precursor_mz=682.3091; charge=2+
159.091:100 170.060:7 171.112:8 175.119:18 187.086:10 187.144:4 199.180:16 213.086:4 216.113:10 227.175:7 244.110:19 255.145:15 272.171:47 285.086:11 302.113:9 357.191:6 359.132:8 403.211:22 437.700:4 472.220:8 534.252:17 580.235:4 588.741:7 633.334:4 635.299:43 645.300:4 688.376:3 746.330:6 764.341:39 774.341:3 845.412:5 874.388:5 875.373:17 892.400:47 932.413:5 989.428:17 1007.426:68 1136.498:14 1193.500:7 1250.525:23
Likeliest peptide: LGWDQETMMPR
Posterior probability: 99%
Calculated monoisotopic mass: 1362.6060 Da; Mass error: -1.8 ppm; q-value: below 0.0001; From protein: Metal-dependent carboxypeptidase (SPO2053, Q5LRS2); Position in protein: 24-34; Neutral mass: 1362.604 Da; Order taken from the database: none
Fragment matches: y1 (175.12); y2 (272.17); y3 (403.21); y4 (534.25); y5 (635.30); y6 (764.34); y7 (892.40); y8 (1007.43); y9 (1193.50); y10 (1250.53); b2 (171.11); b3 (357.19); b4 (472.22); y2-NH3 (255.15); y6-H2O (746.33); y7-H2O (874.39); y7-NH3 (875.37); y7-H2O 2+ (437.70); y9-NH3 2+ (588.74); internal-GW-CO (216.11); internal-GW (244.11); internal-WD (302.11); internal-GWD (359.13); immonium W (159.09)

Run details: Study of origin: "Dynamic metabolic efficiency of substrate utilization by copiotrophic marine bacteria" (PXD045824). The study's record names Alteromonas macleodii and Ruegeria pomeroyi DSS-3. Experimental condition: strain: DSS-3; material: cells; medium: acetate. Protease for the digest: trypsin. Note that the instrument was Orbitrap Fusion.